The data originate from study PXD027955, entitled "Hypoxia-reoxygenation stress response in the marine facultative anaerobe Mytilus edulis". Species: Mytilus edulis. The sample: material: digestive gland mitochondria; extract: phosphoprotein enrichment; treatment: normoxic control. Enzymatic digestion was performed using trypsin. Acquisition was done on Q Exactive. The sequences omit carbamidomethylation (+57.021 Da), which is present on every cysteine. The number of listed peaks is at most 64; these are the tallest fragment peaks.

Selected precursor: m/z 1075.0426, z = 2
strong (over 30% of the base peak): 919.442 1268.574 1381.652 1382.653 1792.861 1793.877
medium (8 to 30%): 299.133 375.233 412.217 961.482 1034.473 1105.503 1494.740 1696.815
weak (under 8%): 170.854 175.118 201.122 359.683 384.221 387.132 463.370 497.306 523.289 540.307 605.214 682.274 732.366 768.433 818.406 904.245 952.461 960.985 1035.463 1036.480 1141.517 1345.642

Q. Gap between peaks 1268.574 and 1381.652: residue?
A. The residue matching the gap of 113.078 is leucine or isoleucine (L/I), residue mass 113.084.

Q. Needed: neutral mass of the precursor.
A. Computed: 2148.071 Da. Method: (m/z − 1.00728) × 2.

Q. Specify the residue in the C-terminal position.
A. Arginine [R].

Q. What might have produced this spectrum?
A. DLKPSNILYADTSGSPDSLR (high, 99%)

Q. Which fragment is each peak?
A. 1793.877 [y17 isotope], 1792.861 [y17], 1268.574 [y12], 1382.653 [y13 isotope], 1381.652 [y13], 919.442 [y9], 1105.503 [y11], 375.233 [y3], 1034.473 [y10], 412.217 [int. PSNI], 299.133 [int. PSN], 1494.740 [y14], 960.985 [y18++], 818.406 [y8], 201.122 [a2], 175.118 [y1], 768.433 [b7], 523.289 [b5-H2O], 952.461 [y18-NH3++]

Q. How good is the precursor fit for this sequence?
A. Theoretical m/z 1075.0422; mass error +0.4 ppm.

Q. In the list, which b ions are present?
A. b7.

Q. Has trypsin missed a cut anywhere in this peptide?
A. Missed cleavages: none.